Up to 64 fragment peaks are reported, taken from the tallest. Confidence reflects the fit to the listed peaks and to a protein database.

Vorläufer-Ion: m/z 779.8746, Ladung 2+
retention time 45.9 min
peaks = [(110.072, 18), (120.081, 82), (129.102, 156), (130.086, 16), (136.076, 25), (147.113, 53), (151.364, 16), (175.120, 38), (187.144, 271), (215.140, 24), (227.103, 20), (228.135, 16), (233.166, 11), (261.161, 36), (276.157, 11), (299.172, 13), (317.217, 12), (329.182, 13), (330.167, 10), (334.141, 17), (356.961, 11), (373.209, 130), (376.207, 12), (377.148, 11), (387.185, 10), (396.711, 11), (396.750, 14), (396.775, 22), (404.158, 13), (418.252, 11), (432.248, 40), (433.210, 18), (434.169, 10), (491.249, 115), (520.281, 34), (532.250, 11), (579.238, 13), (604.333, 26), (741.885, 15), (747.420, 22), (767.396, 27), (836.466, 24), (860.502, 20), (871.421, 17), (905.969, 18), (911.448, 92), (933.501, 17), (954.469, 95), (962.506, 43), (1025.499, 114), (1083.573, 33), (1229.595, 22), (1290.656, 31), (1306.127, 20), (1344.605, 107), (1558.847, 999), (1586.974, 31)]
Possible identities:
  TIDGFNGSYISQEK, 99%
Calculated mass: 1557.7311 Da
Cleavages seen: 10 of 13
Observed mass: 1557.735 Da
What each peak is: 120.081 (Imm-F), 129.102 (y1-H2O), 130.086 (y1-NH3), 136.076 (Imm-Y), 147.113 (y1), 187.144 (a2), 215.140 (b2), 276.157 (y2), 329.182 (internal ISQ), 330.167 (b3), 387.185 (b4), 433.210 (internal IDGF), 434.169 (internal DGFN), 491.249 (y4), 604.333 (y5), 767.396 (y6), 911.448 (y8), 1025.499 (y9), 1229.595 (y11), 1344.605 (y12)

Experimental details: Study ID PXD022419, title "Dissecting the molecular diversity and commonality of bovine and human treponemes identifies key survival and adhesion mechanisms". Sample details: organism: Treponema phagedenis; material: cell pellet. The peptides come from proteins digested with trypsin. Data acquired on Q Exactive.